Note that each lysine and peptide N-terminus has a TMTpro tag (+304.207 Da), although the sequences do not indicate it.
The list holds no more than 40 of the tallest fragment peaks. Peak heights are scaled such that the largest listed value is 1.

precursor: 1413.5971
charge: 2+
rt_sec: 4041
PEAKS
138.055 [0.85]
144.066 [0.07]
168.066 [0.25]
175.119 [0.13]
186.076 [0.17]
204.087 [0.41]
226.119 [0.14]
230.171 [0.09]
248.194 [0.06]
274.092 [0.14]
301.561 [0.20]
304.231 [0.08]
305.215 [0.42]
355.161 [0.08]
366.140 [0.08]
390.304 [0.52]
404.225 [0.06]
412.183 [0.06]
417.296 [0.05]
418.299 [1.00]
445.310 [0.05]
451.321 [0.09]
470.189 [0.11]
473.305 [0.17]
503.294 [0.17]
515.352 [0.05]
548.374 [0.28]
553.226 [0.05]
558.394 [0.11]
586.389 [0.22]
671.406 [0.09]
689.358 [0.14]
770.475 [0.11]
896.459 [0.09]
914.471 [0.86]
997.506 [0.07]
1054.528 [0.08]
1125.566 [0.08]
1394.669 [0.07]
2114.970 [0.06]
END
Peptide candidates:
* LPAPQEDT[Phospho]AS[Phospho]EAGT[Phospho]PQGEVQTR [80%]
* none of these [20%]
Annotation:
175.119  y1
226.119  internal PQ
305.215  tag ion
355.161  internal PQE
390.304  a1
404.225  y3
412.183  internal PQGE
418.299  b1
470.189  internal PQED
503.294  y4
515.352  b2
558.394  a3
586.389  b3
689.358  y6
896.459  y8-18
914.471  y8
997.506  y9-98
1054.528  y10-98
1125.566  y11-98

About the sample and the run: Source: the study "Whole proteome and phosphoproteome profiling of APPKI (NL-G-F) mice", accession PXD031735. Species of origin: Mus musculus. The proteins underwent trypsin digestion. Spectra were acquired by HCD fragmentation; the instrument was Q Exactive HF.